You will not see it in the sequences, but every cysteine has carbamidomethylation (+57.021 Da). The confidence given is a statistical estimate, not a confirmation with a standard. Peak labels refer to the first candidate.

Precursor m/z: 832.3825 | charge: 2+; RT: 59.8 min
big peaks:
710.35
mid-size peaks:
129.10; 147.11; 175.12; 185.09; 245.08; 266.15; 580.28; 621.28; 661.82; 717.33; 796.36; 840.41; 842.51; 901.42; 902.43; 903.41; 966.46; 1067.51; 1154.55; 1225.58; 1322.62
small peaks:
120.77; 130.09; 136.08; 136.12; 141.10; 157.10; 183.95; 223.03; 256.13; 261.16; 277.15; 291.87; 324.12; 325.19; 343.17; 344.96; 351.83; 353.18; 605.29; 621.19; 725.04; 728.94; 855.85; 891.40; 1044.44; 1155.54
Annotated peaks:
mz,ion
136.08,immonium Y
175.12,y1
245.08,b2
256.13,internal PAS
266.15,internal PPA
324.12,b3-H2O
343.17,y4-NH3
353.18,internal PPAS
580.28,y6
661.82,y14^2
710.35,y15^2
796.36,y8
966.46,y10
1067.51,y11
1154.55,y12
1225.58,y13
Candidate peptides:
- EDPPASTGITDYGGAGR, 0.99
Modifications: none | Theoretical neutral mass: 1662.7485 Da | Precursor error: +1.1 ppm | Intensity explained: 57% | Protein match: Zinc finger and BTB domain-containing protein 45 (Zbtb45, Q52KG4) | Taxon: Mus musculus

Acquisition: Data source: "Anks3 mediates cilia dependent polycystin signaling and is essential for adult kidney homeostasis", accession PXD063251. The sample under study is from Mus musculus. The study asks how Anks3 mediates cilia-dependent polycystin signaling in the kidney. Anks3 was immunoprecipitated from primary kidney cell cultures of an inducible Pkd1 conditional mouse line, with (Pkd1 knockout) or without (wild type) in vitro doxycycline induction, three mice each. The Anks3 interactors and phosphorylation changes were compared by label-free proteomics. Experimental condition: strain: Pkd1 flox/flox; Pax8rtTA; TetOCre; material: primary kidney cell culture; extract: anti-Anks3 immunoprecipitate, 75 kDa gel band. The enzyme used for digestion was trypsin. Spectra from Q Exactive Plus.